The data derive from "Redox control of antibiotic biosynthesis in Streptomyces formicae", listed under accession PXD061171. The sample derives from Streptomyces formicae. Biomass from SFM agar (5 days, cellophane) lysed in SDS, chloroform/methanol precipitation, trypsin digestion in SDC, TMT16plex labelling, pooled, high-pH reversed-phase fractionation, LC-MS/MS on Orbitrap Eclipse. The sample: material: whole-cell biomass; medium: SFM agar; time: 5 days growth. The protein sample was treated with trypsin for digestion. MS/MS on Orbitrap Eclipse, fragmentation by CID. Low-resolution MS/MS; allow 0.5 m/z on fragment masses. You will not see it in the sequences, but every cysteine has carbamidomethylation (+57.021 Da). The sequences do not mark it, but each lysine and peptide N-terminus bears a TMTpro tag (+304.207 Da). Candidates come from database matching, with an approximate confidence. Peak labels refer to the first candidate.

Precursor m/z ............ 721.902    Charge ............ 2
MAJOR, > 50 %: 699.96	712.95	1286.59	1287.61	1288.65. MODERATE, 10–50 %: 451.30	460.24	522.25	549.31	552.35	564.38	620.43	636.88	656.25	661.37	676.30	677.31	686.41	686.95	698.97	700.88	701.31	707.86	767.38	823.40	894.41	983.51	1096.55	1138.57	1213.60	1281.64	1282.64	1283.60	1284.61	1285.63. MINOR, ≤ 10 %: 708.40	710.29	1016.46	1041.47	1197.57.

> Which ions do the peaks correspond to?
ion	m/z
y4	460.24
b2	549.31
b3	620.43
y6	676.30
precursor-H2O++	712.95
b4	767.38
y7	823.40
y8	894.41
b6	983.51
y9	1041.47
b7	1096.55
b8	1197.57

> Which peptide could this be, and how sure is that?
#1 PFAFSELTAR [high]

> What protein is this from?
Transcriptional regulatory protein CutR (KY5_5991, A0A291QH18), residues 102 to 111.